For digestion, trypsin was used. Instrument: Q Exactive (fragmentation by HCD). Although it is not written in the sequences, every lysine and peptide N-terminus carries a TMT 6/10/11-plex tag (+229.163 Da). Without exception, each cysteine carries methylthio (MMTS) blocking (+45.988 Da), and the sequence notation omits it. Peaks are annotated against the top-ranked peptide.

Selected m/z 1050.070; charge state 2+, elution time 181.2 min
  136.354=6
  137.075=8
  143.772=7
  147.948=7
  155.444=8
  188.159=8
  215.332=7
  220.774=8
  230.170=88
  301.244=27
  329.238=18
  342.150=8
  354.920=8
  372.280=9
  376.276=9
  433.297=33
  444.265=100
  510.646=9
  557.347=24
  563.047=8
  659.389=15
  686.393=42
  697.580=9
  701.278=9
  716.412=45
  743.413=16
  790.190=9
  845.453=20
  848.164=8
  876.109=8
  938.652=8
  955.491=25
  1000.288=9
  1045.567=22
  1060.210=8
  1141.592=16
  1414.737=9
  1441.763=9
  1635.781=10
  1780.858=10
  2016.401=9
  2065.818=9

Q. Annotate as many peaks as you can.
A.
  230.170 cleaved tag
  301.244 a1
  329.238 b1
  376.276 y1
  433.297 y2
  444.265 b2
  557.347 b3
  659.389 y4
  686.393 b4
  716.412 y5
  743.413 b5
  845.453 y6
  955.491 b7
  1045.567 y8
  1141.592 b9

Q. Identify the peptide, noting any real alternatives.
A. VDIEGPDVSIEGPEGK, probability 99%

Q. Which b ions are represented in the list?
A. b1, b2, b3, b4, b5, b7 and b9.